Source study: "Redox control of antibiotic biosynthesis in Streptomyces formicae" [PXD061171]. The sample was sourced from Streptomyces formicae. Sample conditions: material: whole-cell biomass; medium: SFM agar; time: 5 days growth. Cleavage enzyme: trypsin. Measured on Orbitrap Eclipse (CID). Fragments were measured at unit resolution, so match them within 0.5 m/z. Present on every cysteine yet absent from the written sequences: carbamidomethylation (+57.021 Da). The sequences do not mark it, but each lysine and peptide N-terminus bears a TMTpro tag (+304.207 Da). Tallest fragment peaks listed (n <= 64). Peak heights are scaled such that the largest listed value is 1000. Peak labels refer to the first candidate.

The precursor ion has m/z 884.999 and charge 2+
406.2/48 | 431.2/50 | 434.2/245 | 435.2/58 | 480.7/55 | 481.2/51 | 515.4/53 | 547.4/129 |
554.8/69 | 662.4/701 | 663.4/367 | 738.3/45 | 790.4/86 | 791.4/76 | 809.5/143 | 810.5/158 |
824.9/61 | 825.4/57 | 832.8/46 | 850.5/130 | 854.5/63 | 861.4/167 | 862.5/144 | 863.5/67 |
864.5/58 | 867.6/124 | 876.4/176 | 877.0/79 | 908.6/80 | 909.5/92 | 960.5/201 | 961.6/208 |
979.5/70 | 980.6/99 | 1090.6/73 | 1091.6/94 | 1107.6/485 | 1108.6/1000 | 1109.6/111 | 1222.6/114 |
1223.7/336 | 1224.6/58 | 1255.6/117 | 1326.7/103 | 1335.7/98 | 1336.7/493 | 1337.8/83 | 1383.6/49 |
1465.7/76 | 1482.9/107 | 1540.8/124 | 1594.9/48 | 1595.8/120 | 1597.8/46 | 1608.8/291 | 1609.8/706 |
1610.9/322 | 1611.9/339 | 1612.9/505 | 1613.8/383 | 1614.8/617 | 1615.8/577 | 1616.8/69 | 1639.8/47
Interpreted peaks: a1+ 406.2 | b1+ 434.2 | b1+ iso1 435.2 | y5+ 515.4 | b2+ 547.4 | y6+ or b3+ 662.4 | b4+ 790.4 | y7+ 809.5 | b5+ 861.4 | y8+ 908.6 | b6+ 960.5 | y9-H2O+ 961.6 | y9+ 979.5 | y10+ 1107.6 | y11+ 1222.6 | y12+ 1335.7 | b12+ 1594.9
Best match: EIDQAVFFAGVLR
Chance of being right: 0.99
Runners-up: none close